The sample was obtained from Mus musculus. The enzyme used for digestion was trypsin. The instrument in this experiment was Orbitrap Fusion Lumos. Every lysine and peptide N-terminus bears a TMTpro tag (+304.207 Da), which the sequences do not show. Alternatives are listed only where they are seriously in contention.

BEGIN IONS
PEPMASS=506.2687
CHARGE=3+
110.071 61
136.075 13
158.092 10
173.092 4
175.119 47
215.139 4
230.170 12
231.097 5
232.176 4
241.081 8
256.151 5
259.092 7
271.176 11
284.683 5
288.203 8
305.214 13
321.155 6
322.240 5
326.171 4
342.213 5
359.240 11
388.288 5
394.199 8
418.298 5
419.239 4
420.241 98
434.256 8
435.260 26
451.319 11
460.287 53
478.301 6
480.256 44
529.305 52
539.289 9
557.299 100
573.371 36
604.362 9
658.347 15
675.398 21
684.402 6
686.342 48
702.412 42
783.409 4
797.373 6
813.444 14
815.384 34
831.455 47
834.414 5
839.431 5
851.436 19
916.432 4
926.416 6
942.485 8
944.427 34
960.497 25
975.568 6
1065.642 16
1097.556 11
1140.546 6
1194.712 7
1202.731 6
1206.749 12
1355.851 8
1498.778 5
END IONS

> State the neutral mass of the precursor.
1515.784 Da; that is (m/z − 1.00728) times 3.

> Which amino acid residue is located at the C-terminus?
Arginine, i.e. R.

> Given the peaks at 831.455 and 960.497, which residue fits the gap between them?
The interval measures 129.042 and matches glutamate (E), residue mass 129.043.

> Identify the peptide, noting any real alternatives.
N(deam)HEEEITALR
Match probability: 0.99

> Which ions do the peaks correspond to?
b2 at 557.299; b1 at 420.241; imm(H) at 110.071; y4 at 460.287; a2 at 529.305; b3 at 686.342; y7 at 831.455; y1 at 175.119; y6 at 702.412; y5 at 573.371; b4 at 815.384; b5 at 944.427; y8 at 960.497; a3 at 658.347; y7-H2O at 813.444; tag ion at 305.214; y3 at 359.240; y2-NH3 at 271.176; y9 at 1097.556; y1-NH3 at 158.092; b2-H2O at 539.289; int. EE-H2O at 241.081; y2 at 288.203; y8-H2O at 942.485; int. EE at 259.092; y6-H2O at 684.402; b5-H2O at 926.416; b4-H2O at 797.373; b7-H2O at 1140.546; y3-NH3 at 342.213; int. EE-CO at 231.097; int. IT at 215.139; int. TA at 173.092; a5 at 916.432

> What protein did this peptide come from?
Keratin, type I cytoskeletal 19 (Krt19, P19001), residues 220 to 229.

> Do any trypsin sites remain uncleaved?
No, none.

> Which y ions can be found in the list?
y1, y2, y3, y4, y5, y6, y7, y8 and y9.

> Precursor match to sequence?
That is an error of -0.7 ppm, since the calculated m/z is 506.2691.